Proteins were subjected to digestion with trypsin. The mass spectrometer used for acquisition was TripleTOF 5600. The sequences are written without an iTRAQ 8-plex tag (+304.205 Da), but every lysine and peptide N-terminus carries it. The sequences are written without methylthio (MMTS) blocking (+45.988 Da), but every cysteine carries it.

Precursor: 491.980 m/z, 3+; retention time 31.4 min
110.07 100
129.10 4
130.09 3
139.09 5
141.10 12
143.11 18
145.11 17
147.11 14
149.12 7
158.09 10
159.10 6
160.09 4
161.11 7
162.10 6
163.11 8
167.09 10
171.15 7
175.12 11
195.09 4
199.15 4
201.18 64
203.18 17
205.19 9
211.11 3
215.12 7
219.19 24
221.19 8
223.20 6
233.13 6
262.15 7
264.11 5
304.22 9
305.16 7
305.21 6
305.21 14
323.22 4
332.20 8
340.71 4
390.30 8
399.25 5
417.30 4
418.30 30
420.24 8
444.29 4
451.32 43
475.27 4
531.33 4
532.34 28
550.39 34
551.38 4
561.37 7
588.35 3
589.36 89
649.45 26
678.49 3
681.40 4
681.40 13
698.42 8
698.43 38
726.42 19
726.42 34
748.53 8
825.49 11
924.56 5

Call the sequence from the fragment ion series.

Precursor m/z = 491.980, charge = 3+, neutral mass = 1472.918 Da.

For the y series, read from the C-terminus and start from water plus a proton (19.018):
y1 451.32: +432.30 = K(+304.21)
y2 550.39: +99.07 = V
y3 649.45: +99.06 = V
y4 748.53: +99.08 = V
Between the last y ion and the whole peptide (MH+): 725.40 = a gap, not read here

Here is the b series, read from the N-terminus and starting from a proton (1.007):
b1 418.30: +417.29 = L/I with the terminal +304.21
b2 532.34: +114.04 = N
b3 589.36: +57.02 = G
b4 726.42: +137.06 = H
b5 825.49: +99.07 = V
b6 924.56: +99.07 = V
Whole peptide (MH+, less water) minus the last b ion: 531.35 = possibly K(+304.21) + V (order not shown)

The peptide LNGHVVVK is the match, with a theoretical mass of 1472.929 Da. These steps cannot tell L from I.

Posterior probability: 99%
Marked peaks:
110.07	imm(H)
167.09	internal-GH-CO
171.15	internal-VV-CO
195.09	internal-GH
199.15	internal-VV
305.21	cleaved tag
390.30	a1
418.30	b1
451.32	y1
532.34	b2
550.39	y2
561.37	a3
589.36	b3
649.45	y3
698.43	a4
726.42	b4
748.53	y4
825.49	b5
924.56	b6